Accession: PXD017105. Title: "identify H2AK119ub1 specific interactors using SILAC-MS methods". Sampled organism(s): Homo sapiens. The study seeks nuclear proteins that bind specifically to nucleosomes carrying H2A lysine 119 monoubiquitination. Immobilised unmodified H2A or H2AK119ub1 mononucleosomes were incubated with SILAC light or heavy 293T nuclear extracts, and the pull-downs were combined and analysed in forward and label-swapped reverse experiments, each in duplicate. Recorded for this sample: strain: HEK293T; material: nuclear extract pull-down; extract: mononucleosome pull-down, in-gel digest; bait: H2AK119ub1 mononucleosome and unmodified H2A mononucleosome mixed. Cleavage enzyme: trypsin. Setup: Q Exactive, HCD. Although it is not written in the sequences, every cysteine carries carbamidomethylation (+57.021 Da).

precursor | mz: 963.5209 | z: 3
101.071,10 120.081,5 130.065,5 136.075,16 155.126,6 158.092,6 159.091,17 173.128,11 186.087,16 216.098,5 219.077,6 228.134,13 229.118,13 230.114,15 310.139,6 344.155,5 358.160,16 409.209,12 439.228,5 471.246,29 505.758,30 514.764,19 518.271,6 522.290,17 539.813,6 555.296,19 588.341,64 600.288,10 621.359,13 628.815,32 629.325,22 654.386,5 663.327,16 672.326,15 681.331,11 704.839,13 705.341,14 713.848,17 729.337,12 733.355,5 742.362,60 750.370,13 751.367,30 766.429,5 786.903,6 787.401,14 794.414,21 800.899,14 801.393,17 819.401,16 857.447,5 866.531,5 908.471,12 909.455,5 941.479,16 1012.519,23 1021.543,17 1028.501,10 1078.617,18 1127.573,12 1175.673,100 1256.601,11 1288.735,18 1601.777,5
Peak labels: [(155.13, "y1"), (654.39, "y6"), (866.53, "y8"), (1078.62, "y10"), (539.81, "y10^2"), (1175.67, "y11"), (588.34, "y11^2"), (1288.74, "y12"), (518.27, "b4"), (681.33, "b5"), (794.41, "b6"), (941.48, "b7"), (471.25, "b7^2"), (1028.50, "b8"), (514.76, "b8^2"), (1127.57, "b9"), (1256.60, "b10"), (628.82, "b10^2"), (672.33, "b11^2"), (751.37, "b13^2"), (800.90, "b14^2"), (857.45, "b15^2"), (663.33, "b5-H2O"), (505.76, "b8-H2O^2"), (555.30, "b9-H2O^2"), (713.85, "b12-H2O^2"), (742.36, "b13-H2O^2"), (229.12, "internal-VE"), (310.14, "internal-PPD"), (409.21, "internal-PPDV"), (522.29, "internal-PPDVL"), (621.36, "internal-PPDVLV"), (120.08, "imm F"), (136.08, "imm Y")]
Candidate: VR[Label:13C(6)15N(4)]DHYIFSVESTGVLPPDVLVSEAIK[Label:13C(6)15N(2)]
Match probability: 99%
Runners-up: none
Modified residues: a heavy SILAC label on R2 and a heavy SILAC label on K26 | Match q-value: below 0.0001 | Protein match: DNA-directed RNA polymerases I and III subunit RPAC1 (POLR1C, O15160) | Protein positions: 302-327